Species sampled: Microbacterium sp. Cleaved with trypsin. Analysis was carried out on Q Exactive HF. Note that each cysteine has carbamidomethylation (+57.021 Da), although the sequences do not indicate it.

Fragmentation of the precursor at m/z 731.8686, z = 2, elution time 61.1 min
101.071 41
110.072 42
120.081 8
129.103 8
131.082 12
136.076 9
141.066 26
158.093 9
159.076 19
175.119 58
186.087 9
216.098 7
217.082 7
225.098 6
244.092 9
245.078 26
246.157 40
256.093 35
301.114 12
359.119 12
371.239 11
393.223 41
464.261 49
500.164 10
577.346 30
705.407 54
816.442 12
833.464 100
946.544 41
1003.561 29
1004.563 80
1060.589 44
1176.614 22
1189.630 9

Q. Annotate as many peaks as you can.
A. y(7) = 833.464; y(1) = 175.119; y(6) = 705.407; y(4) = 464.261; y(9) = 1060.589; y(3) = 393.223; imm Q = 101.071; y(8) = 946.544; y(2) = 246.157; b(3)-H2O = 256.093; y(5) = 577.346; internal DE = 245.078; b(2)-H2O = 141.066; b(2) = 159.076; a(2) = 131.082; y(7)-NH3 = 816.442; internal DEN = 359.119; b(5)-NH3 = 500.164; y(1)-NH3 = 158.093; internal EN = 244.092; y(10) = 1189.630; imm F = 120.081; internal EN-CO = 216.098; internal TD = 217.082

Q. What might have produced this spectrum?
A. GTDENLQQLAFAR
Reliability: 99%

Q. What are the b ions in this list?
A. b2.

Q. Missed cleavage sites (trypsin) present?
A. No.